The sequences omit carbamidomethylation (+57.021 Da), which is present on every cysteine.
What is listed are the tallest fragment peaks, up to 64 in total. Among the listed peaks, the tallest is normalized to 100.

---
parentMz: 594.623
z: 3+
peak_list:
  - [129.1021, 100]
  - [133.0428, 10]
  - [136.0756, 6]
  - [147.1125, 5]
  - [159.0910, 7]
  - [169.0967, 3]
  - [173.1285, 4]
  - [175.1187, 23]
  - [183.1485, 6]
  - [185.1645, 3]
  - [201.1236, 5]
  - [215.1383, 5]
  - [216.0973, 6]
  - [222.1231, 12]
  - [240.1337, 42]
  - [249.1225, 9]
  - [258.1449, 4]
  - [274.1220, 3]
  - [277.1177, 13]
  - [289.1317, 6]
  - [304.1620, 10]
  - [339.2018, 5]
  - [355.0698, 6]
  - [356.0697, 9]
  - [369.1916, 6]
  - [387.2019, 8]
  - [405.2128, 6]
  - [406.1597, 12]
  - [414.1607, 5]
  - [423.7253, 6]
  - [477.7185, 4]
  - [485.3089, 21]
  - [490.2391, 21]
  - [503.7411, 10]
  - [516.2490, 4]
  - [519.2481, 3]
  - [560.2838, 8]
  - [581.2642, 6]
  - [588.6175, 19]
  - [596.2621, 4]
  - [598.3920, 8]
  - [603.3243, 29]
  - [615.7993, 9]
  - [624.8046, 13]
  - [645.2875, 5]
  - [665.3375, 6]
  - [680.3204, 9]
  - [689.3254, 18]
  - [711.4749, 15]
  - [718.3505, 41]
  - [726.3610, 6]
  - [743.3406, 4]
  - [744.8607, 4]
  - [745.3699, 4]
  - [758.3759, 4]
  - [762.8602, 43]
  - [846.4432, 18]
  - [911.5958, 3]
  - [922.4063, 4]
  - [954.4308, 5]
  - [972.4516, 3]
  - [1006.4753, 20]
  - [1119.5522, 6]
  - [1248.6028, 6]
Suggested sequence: EKFEELCKDLWER - confident, 99%
Mods: only the fixed ones; Chemical formula: C79H120N20O25S; Calculated monoisotopic mass: 1780.8454 Da; Source protein: Heat shock 70 kDa protein 17 (HSP70-17, F4JMJ1); Position in protein: 338-350; Order not fixed by the main ion series: E1-K2
Labelled peaks: Imm-C(cam) (133.0428), Imm-W (159.0910), y1 (175.1187), b2-H2O (240.1337), internal-FE-CO (249.1225), b2 (258.1449), internal-LC (274.1220), internal-FE (277.1177), internal-CK (289.1317), y2 (304.1620), b3-H2O (387.2019), b3 (405.2128), internal-FEE (406.1597), y6²⁺ (423.7253), y3 (490.2391), y7²⁺ (503.7411), b4-H2O (516.2490), internal-FEEL (519.2481), y8²⁺ (560.2838), b9-H2O²⁺ (581.2642), precursor-H2O³⁺ (588.6175), y4 (603.3243), y9-H2O²⁺ (615.7993), y9²⁺ (624.8046), b5-H2O (645.2875), y10-H2O²⁺ (680.3204), y10²⁺ (689.3254), y5 (718.3505), b6-H2O (758.3759), y11²⁺ (762.8602), y6 (846.4432), y7 (1006.4753), y8 (1119.5522), y9 (1248.6028)

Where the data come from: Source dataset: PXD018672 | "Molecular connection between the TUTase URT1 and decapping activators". organism=Arabidopsis thaliana. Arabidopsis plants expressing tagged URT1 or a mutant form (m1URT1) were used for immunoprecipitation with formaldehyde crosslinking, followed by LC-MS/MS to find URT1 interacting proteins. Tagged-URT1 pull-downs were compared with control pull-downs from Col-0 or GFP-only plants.